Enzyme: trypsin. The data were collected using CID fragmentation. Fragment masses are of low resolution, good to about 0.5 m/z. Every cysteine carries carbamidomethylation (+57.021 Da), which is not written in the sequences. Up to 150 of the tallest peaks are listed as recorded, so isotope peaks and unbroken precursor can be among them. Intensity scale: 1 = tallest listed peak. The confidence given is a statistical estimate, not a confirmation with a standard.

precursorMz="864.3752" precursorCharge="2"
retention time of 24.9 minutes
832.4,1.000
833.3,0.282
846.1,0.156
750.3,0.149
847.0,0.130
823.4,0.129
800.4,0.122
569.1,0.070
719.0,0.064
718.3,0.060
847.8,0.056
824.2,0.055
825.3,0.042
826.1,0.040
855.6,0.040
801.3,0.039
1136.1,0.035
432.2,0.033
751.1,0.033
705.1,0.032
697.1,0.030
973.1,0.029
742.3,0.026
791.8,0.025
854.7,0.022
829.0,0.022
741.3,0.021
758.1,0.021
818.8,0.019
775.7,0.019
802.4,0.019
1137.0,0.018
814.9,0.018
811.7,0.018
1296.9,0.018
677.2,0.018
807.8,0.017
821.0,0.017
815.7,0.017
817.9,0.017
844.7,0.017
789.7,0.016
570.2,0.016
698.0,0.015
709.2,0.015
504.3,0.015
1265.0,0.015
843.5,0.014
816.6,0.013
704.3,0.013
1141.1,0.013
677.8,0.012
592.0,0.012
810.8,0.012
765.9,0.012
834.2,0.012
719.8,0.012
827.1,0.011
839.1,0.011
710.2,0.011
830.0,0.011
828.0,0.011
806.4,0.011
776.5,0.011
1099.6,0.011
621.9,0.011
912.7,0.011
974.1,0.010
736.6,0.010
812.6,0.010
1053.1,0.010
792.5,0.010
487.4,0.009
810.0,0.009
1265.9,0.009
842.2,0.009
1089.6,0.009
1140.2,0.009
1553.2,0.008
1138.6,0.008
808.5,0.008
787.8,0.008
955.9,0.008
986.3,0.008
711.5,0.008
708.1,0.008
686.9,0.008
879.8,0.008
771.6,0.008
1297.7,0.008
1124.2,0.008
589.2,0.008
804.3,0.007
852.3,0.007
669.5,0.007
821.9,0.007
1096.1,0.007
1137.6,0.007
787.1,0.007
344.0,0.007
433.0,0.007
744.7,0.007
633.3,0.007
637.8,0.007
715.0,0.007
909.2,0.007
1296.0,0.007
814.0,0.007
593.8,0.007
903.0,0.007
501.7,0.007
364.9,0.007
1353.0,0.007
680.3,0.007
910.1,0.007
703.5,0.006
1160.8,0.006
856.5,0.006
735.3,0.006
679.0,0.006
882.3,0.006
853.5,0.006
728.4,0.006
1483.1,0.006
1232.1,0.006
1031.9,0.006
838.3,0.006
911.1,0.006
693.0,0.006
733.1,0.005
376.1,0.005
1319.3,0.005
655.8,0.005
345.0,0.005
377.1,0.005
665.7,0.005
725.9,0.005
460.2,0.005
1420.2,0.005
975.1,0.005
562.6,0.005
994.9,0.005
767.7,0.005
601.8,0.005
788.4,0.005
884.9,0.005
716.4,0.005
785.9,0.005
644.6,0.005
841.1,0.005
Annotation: 432.2: y4, 569.1: y5 +H, 697.1: y6 +Q, 973.1: y8 +M[Oxidation]E, 1136.1: y9 +Y, 750.3: y12^2 +M[Oxidation]SE, 433.0: y4 iso1, 570.2: y5 iso1, 698.0: y6 iso1, 974.1: y8 iso1, 1137.0: y9 iso1
Proposed peptide: IDM[Oxidation]SEYM[Oxidation]EQHSVAR
Confidence: 90%
Alternatives: n/a
Modified residues: oxidation on M3 and oxidation on M7; Formula: C70H110N20O27S2; Monoisotopic mass: 1726.7291 Da; Intensity explained: 11%; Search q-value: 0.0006; Precursor neutral mass: 1726.736 Da; Residues the ladder does not order: I1-D2, M3-E5, M7-E8, S11-R14